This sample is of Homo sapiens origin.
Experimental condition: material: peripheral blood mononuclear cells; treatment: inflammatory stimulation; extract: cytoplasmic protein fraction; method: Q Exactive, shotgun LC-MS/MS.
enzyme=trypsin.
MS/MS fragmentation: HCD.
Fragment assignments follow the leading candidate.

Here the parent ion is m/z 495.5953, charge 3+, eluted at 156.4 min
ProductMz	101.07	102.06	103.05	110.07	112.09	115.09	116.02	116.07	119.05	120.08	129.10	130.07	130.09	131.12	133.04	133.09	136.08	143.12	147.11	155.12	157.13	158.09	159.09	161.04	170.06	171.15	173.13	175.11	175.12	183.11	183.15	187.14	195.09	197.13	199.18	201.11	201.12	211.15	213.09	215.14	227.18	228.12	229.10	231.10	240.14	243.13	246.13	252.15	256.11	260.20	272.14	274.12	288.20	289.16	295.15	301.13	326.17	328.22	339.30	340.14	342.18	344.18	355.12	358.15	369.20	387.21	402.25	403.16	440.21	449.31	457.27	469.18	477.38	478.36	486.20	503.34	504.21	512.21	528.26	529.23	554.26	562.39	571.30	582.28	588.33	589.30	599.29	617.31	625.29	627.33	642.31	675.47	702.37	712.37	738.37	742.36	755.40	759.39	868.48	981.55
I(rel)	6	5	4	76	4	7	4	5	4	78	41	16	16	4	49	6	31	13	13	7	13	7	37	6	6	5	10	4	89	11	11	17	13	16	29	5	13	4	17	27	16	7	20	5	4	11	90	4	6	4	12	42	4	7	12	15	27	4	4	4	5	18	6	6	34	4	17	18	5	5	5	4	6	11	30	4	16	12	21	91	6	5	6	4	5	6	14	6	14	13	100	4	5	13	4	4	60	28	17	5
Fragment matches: 175.12 [y(1)], 369.20 [y(3)], 529.23 [y(4)], 642.31 [y(5)], 755.40 [y(6)], 868.48 [y(7)], 981.55 [y(8)], 274.12 [b(2)], 403.16 [b(3)], 504.21 [b(4)], 617.31 [b(5)], 158.09 [y(1)-NH3], 295.15 [y(2)-NH3], 512.21 [y(4)-NH3], 625.29 [y(5)-NH3], 738.37 [y(6)-NH3], 256.11 [b(2)-H2O], 486.20 [b(4)-H2O], 599.29 [b(5)-H2O], 712.37 [b(6)-H2O], 133.04 [a(1)], 246.13 [a(2)], 589.30 [a(5)], 187.14 [internal-TL-CO], 195.09 [internal-GH], 197.13 [internal-TL-H2O], 199.18 [internal-LL-CO], 213.09 [internal-ET-H2O], 215.14 [internal-TL], 227.18 [internal-LL], 231.10 [internal-ET], 243.13 [internal-LE], 326.17 [internal-LET-H2O], 328.22 [internal-TLL], 344.18 [internal-LET], 355.12 [internal-C[+57.0215]GH], 387.21 [internal-ILC[+57.0215]], 102.06 [immonium E], 110.07 [immonium H], 112.09 [immonium R-NH3]
Peptide matches:
- C[+57.0215]LETLLILC[+57.0215]GHR (high, 99%)
Mods: carbamidomethylation on C1 and carbamidomethylation on C9 | Molecular formula: C63H109N19O18S2 | Calculated monoisotopic mass: 1483.7639 Da | Precursor mass error: +0.1 ppm | Explained intensity: 62% | Bonds covered: 9 of 11 | From protein: GEM-interacting protein (GMIP, Q9P107) | Position in protein: 529-540 | Protein's organism: Homo sapiens | Observed mass: 1483.764 Da | Residues whose order the peaks leave open: C1-L2, G10-H11